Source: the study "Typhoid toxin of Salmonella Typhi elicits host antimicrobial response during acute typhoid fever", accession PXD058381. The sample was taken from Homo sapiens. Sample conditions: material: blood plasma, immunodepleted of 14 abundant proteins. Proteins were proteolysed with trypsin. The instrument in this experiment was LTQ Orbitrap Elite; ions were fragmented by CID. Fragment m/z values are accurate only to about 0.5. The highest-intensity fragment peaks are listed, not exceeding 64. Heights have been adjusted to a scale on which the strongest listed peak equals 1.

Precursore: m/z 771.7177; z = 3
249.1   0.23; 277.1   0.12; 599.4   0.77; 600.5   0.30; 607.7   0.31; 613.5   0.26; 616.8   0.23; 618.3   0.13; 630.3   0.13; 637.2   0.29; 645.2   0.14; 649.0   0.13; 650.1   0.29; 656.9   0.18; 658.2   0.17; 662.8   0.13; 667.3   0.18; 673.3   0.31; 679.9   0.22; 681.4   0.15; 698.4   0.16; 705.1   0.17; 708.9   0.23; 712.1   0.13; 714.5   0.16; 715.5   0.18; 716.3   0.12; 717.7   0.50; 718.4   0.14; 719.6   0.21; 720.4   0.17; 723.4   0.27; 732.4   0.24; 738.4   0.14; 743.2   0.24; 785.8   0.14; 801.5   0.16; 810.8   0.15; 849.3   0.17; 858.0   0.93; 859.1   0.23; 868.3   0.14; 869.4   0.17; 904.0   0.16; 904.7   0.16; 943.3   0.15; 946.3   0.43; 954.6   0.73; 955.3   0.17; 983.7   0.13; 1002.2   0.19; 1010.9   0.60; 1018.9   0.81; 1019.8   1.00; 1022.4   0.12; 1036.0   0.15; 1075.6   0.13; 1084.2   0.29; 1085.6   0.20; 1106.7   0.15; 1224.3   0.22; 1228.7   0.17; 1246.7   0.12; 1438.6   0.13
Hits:
#1 YLETGNHWNIFHSDPLIEK, 0.99
Formula: C107H153N27O31
Error: +3.8 ppm
Intensity explained: 42%
Protein match: Complement C5 (C5, P01031)
Position in protein: 1024-1042
Protein's organism: Homo sapiens
Precursor neutral mass: 2312.131 Da
Fragment matches:
y(5)	599.4
y(6) +D	714.5
y(7) +S	801.5
y(9) +FH	1085.6
y(11)^2 +NI	656.9
y(15)^2	904.0
y(16)^2 +T	954.6
y(17)^2 +E	1018.9
y(18)^3 +L	717.7
b(2) +YL	277.1
b(10)	1228.7
b(14)^2	858.0
b(17)^2 +PLI	1019.8
b(18)^2 +E	1084.2
a(2)	249.1
y(5) 13C	600.5